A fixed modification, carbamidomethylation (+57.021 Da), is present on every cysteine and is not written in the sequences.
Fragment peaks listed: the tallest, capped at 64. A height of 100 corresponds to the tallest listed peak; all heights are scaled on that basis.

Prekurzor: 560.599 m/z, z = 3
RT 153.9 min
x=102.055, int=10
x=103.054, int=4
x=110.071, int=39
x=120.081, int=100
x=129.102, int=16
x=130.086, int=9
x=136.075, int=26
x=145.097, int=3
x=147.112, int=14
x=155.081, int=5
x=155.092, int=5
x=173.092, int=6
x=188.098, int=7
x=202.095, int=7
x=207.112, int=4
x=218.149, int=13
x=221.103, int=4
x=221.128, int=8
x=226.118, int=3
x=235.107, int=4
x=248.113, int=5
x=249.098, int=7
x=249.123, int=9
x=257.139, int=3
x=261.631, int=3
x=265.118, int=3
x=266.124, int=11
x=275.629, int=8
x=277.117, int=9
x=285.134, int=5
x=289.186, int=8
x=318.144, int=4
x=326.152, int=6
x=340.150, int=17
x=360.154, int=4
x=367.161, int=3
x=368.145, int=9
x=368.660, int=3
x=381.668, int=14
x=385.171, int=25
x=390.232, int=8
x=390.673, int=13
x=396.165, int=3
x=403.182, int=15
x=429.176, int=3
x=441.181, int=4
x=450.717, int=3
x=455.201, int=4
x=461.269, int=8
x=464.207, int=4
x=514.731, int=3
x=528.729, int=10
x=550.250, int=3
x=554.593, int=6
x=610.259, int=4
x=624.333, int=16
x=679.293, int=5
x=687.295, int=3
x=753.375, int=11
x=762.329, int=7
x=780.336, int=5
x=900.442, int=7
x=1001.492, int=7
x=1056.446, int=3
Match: HQHFETFEYATAAK
ID confidence: 0.99
Elemental formula: C77H106N20O23
Theoretical neutral mass: 1678.7740 Da
Matched intensity: 88%
Bonds covered: 12 of 13
Measured neutral mass: 1678.775 Da
Order not shown by the fragments: H1-Q2
What each peak is: F immonium = 120.081, H immonium = 110.071, Y immonium = 136.075, b3-H2O = 385.171, b5++ = 340.150, y1-H2O = 129.102, y6 = 624.333, b3 = 403.182, b6-H2O++ = 381.668, y1 = 147.112, b6++ = 390.673, y2 = 218.149, y7 = 753.375, b2 = 266.124, E immonium = 102.055, b8++ = 528.729, y1-NH3 = 130.086, internal TF = 249.123, internal FE = 277.117, y3 = 289.186, y5 = 461.269, internal TF-CO = 221.128, b4++ = 275.629, y4 = 390.232, y8 = 900.442, y9 = 1001.492, b3++ = 202.095, b2-NH3 = 249.098, b6-H2O = 762.329, prec-H2O+++ = 554.593, internal AT = 173.092, internal AT-H2O = 155.081, b5 = 679.293, b2-H2O = 248.113, internal HF = 285.134, b6 = 780.336, b9++ = 610.259, internal YA-CO = 207.112, b7-H2O++ = 455.201, internal YA = 235.107, b7++ = 464.207, b4 = 550.250, internal HF-CO = 257.139, y3++ = 145.097, b11-H2O++ = 687.295, b8 = 1056.446

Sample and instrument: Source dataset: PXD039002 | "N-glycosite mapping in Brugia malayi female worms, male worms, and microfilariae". The sample under study is from Brugia malayi. Conditions of this sample: material: whole worms; time: adult male; treatment: PNGase F deglycosylation in 18O water; extract: total tryptic peptides (no enrichment). Proteolysis: trypsin. Data acquired on Q Exactive.